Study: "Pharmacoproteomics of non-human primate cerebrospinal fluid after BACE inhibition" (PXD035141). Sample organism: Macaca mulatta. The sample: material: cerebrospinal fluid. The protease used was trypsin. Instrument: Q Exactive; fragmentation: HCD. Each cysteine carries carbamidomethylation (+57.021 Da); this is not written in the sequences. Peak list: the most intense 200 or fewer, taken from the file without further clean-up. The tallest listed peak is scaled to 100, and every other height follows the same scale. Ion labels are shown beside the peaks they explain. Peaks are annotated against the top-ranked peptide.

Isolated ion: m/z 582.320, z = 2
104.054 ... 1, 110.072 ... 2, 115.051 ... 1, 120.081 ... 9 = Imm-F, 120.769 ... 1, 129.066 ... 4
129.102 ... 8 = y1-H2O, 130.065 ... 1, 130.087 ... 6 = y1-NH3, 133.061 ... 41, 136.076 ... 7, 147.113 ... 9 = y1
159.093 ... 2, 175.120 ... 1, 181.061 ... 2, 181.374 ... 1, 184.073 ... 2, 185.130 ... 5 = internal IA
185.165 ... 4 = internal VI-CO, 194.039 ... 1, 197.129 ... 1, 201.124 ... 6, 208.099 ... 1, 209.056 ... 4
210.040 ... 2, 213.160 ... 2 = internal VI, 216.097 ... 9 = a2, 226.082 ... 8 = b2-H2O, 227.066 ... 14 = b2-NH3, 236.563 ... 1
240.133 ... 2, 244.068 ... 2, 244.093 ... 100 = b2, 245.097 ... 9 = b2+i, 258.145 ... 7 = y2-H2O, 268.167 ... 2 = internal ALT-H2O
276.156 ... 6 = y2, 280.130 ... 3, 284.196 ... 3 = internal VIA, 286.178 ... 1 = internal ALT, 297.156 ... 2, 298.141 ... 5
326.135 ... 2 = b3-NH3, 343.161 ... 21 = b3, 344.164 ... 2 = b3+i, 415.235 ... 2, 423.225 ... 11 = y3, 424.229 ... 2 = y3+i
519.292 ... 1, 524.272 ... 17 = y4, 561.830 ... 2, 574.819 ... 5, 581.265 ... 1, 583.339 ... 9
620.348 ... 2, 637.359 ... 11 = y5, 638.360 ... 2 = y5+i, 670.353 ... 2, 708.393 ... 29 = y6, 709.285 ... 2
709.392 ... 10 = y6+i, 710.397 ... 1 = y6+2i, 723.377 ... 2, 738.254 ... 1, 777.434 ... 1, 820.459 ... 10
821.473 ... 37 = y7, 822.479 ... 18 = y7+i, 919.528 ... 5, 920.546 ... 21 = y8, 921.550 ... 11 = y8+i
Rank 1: DQVIALTFEK
Reliability: 0.99
Calculated monoisotopic mass: 1162.6234 Da; Intensity explained: 74%; Cleavages seen: 8 of 9; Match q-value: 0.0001; Residues the ladder does not order: D1-Q2